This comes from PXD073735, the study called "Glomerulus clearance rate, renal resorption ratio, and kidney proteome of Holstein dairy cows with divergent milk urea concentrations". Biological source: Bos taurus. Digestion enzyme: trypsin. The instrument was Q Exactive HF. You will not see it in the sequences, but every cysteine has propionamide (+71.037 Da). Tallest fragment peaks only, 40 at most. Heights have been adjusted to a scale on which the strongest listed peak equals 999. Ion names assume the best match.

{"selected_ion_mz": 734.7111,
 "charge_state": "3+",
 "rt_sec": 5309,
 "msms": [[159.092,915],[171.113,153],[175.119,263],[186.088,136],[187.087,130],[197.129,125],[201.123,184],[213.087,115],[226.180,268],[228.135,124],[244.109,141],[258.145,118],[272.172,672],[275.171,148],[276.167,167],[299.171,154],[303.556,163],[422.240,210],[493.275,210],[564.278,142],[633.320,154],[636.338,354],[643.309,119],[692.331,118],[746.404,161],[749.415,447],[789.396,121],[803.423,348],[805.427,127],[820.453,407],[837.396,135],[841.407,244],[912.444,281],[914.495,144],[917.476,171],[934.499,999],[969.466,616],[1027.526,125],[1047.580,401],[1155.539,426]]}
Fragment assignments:
- 159.092: imm W
- 171.113: int VA
- 186.088: int NA
- 197.129: int PV
- 228.135: int IN
- 244.109: int GW
- 258.145: y2-17
- 275.171: y2
- 299.171: int INA
- 422.240: y3
- 493.275: y4
- 636.338: y5
- 749.415: y6
- 803.423: y7-17
- 820.453: y7
- 841.407: b9
- 912.444: b10
- 917.476: y8-17
- 934.499: y8
- 969.466: b11
- 1047.580: y9
- 1155.539: b12
Rank 1: GATDDKGPVAGWINALE[Methyl]AFQK - highly likely, 90%
PTMs: methylation on E17
Elemental formula: C99H152N26O31
Calculated monoisotopic mass: 2201.1117 Da
Explained intensity: 68%
Backbone bonds with an ion: 11 of 20
Protein's organism: Bos taurus
Neutral mass: 2201.111 Da
Residues whose order the peaks leave open: G1-V9, Q20-K21